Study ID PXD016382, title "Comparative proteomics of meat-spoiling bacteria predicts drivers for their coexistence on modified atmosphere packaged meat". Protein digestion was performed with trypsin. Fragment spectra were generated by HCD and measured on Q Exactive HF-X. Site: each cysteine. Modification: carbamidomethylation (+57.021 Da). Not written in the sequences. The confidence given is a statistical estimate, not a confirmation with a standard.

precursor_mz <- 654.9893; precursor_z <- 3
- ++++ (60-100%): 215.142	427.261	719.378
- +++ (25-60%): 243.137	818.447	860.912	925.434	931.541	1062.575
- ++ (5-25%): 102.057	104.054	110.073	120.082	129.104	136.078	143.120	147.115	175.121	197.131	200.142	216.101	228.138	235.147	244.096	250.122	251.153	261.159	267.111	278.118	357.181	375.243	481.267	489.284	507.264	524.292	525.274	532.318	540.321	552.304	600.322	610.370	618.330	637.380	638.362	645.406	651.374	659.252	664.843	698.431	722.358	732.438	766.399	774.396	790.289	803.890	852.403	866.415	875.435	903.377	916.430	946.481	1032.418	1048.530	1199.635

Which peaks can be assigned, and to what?
215.142 (a2+), 719.378 (y6+), 860.912 (y14++), 243.137 (b2+), 818.447 (y7+), 931.541 (y8+), 1062.575 (y9+), 925.434 (y15++), 110.073 (imm H), 489.284 (y4+), 136.078 (imm Y), 102.057 (imm E), 618.330 (y5+), 600.322 (y10++), 803.890 (y13++), 175.121 (y1+), 916.430 (y15-H2O++), 852.403 (y14-NH3++), 722.358 (y12++), 1199.635 (y10+), 250.122 (int NY-CO), 664.843 (y11++), 1032.418 (b8+), 357.181 (b3+), 481.267 (int HMLV), 104.054 (imm M), 375.243 (y3+), 244.096 (int EN), 278.118 (int NY), 267.111 (int EH)

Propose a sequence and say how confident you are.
{"LENYDEHMLVTENSLR": "99%"}
Probably mixed in: GASFATPNMGDIK/2 at m/z 654.83, with 147.115 (y1+), 216.101 (b3+), 774.396 (y7+), 875.435 (y8+), 946.481 (y9+)